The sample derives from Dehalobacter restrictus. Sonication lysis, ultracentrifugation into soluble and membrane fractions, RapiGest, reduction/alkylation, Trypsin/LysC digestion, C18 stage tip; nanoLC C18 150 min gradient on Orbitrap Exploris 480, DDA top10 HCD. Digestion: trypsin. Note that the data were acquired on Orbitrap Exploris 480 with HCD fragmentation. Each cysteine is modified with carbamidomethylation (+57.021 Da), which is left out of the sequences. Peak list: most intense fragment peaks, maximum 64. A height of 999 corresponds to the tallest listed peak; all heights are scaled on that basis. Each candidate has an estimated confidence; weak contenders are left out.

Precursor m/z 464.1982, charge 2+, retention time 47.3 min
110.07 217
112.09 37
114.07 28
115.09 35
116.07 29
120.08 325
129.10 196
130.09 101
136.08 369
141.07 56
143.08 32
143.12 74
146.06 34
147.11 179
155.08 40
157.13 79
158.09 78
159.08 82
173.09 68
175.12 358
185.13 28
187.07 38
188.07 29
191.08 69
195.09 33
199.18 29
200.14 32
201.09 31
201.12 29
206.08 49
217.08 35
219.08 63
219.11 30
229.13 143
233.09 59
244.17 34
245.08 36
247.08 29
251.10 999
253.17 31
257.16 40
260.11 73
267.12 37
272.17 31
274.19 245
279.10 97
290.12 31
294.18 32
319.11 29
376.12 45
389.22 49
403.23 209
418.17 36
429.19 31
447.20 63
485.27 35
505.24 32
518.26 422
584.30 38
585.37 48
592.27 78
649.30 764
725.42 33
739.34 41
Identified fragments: 112.09 (R-17 immonium); 136.08 (Y immonium); 158.09 (y1-17); 175.12 (y1); 217.08 (internal DE-28); 219.08 (internal MD-28); 245.08 (internal DE); 247.08 (internal MD); 251.10 (a2); 257.16 (y2-17); 274.19 (y2); 279.10 (b2); 376.12 (internal MDE); 403.23 (y3); 518.26 (y4); 649.30 (y5)
Ranked matches: {"DYMDEVR": "99%"}
Mods: none; Backbone bonds with an ion: 5 of 6; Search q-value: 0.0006; Source protein: Methylthioribose-1-phosphate isomerase (mtnA, A0A857DII7); Position in protein: 73-79; Measured neutral mass: 926.382 Da; Stretches of unproven order: D1-Y2